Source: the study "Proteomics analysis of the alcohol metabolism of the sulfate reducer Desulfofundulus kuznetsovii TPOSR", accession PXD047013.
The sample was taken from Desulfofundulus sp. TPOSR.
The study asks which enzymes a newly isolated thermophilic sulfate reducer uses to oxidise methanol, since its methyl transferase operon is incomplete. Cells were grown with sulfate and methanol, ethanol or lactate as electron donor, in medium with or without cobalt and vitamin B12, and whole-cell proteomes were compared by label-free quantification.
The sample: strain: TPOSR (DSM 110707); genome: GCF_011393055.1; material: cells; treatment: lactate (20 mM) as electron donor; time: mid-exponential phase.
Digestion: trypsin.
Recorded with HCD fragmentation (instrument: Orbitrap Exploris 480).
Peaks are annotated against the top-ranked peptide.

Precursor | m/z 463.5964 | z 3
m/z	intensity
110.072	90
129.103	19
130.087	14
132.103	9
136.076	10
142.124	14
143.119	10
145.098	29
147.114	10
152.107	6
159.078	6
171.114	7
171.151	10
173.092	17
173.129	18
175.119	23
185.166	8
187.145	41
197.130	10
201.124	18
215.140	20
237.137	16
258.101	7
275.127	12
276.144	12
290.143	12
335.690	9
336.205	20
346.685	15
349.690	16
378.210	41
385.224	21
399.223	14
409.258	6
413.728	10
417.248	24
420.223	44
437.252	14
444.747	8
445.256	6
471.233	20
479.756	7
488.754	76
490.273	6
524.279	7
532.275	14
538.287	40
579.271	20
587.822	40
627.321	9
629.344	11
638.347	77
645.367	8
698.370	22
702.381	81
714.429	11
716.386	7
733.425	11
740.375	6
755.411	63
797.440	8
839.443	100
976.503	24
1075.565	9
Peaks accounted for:
mz,ion
175.12,y1+ +R
417.25,y3+ +LE
532.28,y4+ +D
645.37,y5+ +I
702.38,y6+ +G
839.44,y7+ +H
420.22,y7++
976.50,y8+ +H
488.75,y8++
1075.57,y9+ +V
538.29,y9++
587.82,y10++ +V
638.35,y11++ +T
215.14,b2+ +IT
629.34,y11-H2O++
197.13,b2-H2O+
187.15,a2+
143.12,internal GI-CO
171.11,internal GI
173.13,internal TV-CO
201.12,internal TV
237.14,internal VH
275.13,internal HH
336.21,internal VVH
399.22,internal GIDL
437.25,internal TVVH
110.07,Imm-H
Peptide matches:
  ITVVHHGIDLER (confidence 99%)
Calculated mass: 1387.7572 Da; Precursor error: +7.3 ppm; Matched intensity: 63%; Bonds covered: 10 of 11; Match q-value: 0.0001; Protein match: Glycosyltransferase involved in cell wall bisynthesis (SAMN02745219_02886, A0A1M6KH69); Location: 169-180; Neutral mass: 1387.767 Da; Stretches of unproven order: L10-E11